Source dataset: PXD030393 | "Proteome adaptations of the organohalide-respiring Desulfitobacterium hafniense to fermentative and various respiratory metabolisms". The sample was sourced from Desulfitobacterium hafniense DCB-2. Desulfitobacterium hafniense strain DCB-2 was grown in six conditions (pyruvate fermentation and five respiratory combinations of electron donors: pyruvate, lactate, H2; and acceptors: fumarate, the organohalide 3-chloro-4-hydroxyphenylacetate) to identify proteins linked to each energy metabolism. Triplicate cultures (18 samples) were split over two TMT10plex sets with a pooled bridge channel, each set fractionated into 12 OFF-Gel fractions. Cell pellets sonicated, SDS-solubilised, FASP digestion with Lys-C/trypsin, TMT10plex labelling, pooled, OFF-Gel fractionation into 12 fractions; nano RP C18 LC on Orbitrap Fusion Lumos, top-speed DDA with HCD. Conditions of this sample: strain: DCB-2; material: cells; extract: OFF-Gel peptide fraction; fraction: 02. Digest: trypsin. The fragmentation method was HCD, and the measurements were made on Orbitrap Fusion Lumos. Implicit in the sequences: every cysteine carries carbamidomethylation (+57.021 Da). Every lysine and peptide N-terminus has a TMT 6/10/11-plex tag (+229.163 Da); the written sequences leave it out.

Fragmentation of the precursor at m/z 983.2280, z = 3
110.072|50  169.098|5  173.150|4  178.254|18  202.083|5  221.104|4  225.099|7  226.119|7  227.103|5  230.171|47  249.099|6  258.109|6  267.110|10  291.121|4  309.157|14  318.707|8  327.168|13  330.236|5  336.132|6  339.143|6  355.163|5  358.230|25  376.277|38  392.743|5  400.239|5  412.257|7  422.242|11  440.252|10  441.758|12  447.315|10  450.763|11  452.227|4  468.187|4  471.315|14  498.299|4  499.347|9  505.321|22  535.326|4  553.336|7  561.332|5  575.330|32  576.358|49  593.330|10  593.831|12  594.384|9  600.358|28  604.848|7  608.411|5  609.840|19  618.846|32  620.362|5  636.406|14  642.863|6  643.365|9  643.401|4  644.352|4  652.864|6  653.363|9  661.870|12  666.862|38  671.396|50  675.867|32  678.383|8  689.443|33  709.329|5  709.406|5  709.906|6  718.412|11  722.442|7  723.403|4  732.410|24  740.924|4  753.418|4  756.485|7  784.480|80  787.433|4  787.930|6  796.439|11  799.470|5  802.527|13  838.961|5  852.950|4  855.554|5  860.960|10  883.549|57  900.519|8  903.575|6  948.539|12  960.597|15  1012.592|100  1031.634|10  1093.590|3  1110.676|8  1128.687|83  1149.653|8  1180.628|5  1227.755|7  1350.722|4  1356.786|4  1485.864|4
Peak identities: {"y1+": 376.277, "y2+": 505.321, "y3+": 576.358, "y4+": 689.443, "y5+": 802.527, "y6+": 903.575, "y7+": 960.597, "y8+": 1031.634, "y9+": 1128.687, "y10+": 1227.755, "y13++": 799.470, "b1+": 358.230, "b2+": 471.315, "b3+": 600.358, "b4+": 671.396, "b5+": 784.480, "b6+": 883.549, "b7+": 1012.592, "b8+": 1149.653, "b8++": 575.330, "b9++": 618.846, "b10+": 1350.722, "b10++": 675.867, "b11++": 732.410, "b12++": 796.439, "b13++": 860.960, "y9-H2O+": 1110.676, "b9-H2O++": 609.840, "b10-H2O++": 666.862, "b11-H2O++": 723.403, "b12-H2O++": 787.433, "b12-NH3++": 787.930, "a1+": 330.236, "a4+": 643.401, "a5+": 756.485, "a6+": 855.554, "internal PA": 169.098, "internal SN": 202.083, "internal HS": 225.099, "internal PAG": 226.119, "internal EH-H2O": 249.099, "internal QE": 258.109, "internal EH": 267.110, "internal PAGT": 327.168, "internal HSN": 339.143, "internal PAGTI": 440.252, "internal HSNI": 452.227, "internal EHSN": 468.187, "internal PAGTII": 553.336, "imm H": 110.072, "intact tag": 230.171}
Candidates: {"QIEALVEHSNIQEVPAGTIIAEK": 0.99}
Modifications: only the fixed ones
Formula: C125[13C]8H221N31[15N]2O41
Precursor error: +6.4 ppm
Share of listed intensity explained: 75%
Bond coverage: 22 of 22
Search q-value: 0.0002
Organism: Desulfitobacterium hafniense